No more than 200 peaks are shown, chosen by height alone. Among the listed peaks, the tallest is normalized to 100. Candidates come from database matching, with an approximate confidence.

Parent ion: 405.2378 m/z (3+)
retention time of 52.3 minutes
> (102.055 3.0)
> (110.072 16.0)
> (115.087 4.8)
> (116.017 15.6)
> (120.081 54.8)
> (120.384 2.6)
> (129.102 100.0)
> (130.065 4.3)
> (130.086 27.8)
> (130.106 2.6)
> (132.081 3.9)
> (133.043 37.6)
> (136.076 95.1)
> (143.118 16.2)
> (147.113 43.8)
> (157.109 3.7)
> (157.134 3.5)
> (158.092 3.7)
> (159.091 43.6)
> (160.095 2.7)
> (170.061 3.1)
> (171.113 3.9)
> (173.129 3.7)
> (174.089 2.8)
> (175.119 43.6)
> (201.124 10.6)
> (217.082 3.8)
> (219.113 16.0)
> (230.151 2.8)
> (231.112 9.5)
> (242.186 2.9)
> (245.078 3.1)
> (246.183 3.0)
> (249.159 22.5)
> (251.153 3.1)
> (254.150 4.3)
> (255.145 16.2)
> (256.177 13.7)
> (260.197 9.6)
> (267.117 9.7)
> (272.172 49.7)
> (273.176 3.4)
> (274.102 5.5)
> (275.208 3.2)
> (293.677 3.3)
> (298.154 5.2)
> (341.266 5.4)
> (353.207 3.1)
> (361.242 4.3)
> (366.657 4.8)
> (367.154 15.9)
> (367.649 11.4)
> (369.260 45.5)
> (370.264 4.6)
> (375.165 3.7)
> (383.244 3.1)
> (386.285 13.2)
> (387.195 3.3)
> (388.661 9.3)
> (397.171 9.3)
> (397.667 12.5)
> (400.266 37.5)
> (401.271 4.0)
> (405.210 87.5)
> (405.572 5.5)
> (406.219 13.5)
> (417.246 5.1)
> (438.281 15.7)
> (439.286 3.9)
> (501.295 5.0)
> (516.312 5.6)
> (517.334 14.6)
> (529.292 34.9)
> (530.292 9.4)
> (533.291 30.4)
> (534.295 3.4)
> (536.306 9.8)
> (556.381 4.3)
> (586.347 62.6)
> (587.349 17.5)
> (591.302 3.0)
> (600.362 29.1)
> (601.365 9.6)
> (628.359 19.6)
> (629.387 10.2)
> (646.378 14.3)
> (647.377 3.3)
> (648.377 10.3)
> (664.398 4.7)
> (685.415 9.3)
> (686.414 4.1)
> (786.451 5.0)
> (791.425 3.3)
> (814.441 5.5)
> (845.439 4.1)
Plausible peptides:
1) RVIC(+57.02)VWKPR | 0.99
Calculated mass: 1212.6914 Da
Error: +0.2 ppm
Intensity explained: 42%
Backbone bonds with an ion: 8 of 8
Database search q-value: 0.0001
Neutral mass: 1212.692 Da
Stretches of unproven order: none
Fragment matches:
| m/z | ion |
|---|---|
| 586.347 | y4 |
| 120.081 | b2-NH3++ |
| 272.172 | y2 |
| 369.260 | b3 |
| 159.091 | immonium W |
| 175.119 | y1 |
| 133.043 | immonium C(cam) |
| 400.266 | y3 |
| 529.292 | b4 |
| 600.362 | a5 |
| 628.359 | b5 |
| 587.349 | y4 isotope |
| 255.145 | y2-NH3 |
| 256.177 | b2 |
| 601.365 | a5 isotope |
| 530.292 | b4 isotope |
| 685.415 | y5 |
| 814.441 | b6 |
| 341.266 | a3 |
| 501.295 | a4 |
| 370.264 | b3 isotope |
| 845.439 | y6 |
| 686.414 | y5 isotope |
| 401.271 | y3 isotope |
| 157.109 | y1-H2O |
| 158.092 | y1-NH3 |
| 273.176 | y2 isotope |
| 293.677 | y4++ |
| 383.244 | y3-NH3 |
| 353.207 | y8+++ |
| 160.095 | immonium W isotope |

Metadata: Protein cleavage by trypsin. Mass spectrometer: Q Exactive.